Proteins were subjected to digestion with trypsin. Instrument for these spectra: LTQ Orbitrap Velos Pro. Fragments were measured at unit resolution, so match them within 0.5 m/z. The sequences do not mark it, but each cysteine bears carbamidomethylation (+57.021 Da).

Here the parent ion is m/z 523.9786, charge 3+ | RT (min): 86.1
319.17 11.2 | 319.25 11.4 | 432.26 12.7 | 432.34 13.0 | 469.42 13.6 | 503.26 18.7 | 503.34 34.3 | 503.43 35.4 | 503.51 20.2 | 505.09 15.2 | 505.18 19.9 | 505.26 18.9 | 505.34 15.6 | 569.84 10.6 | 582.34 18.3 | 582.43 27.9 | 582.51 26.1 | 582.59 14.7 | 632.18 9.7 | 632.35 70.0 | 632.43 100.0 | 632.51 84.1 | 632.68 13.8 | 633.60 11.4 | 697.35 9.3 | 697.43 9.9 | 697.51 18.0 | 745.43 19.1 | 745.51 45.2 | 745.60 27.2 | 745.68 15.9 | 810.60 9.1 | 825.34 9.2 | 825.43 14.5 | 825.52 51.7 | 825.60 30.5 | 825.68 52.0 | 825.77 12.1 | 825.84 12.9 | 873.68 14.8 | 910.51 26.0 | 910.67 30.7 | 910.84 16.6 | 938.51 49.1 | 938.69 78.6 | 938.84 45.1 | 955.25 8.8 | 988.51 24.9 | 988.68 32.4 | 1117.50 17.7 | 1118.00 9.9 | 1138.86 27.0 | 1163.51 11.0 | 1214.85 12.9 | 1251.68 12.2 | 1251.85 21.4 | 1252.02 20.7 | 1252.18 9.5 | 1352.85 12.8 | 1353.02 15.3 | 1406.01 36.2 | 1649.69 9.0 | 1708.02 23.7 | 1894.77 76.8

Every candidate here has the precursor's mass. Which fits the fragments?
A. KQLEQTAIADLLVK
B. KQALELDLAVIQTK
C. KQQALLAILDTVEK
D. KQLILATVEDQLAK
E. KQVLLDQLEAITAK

Best fit: E
b and y ion matches: 0 for A, 1 for B, 0 for C, 1 for D and 17 for E.

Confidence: very high, 99%
Fragment annotation:
y6: 632.43
b8: 938.69
b7: 825.68
y7: 745.51
y5: 503.43
y9: 988.68
b5: 582.43
b10: 1138.86
b11: 1251.85
b6: 697.51
b12: 1353.02
y8: 873.68
b4: 469.42
y4: 432.34
y11: 1214.85
y3: 319.25
b10²⁺: 569.84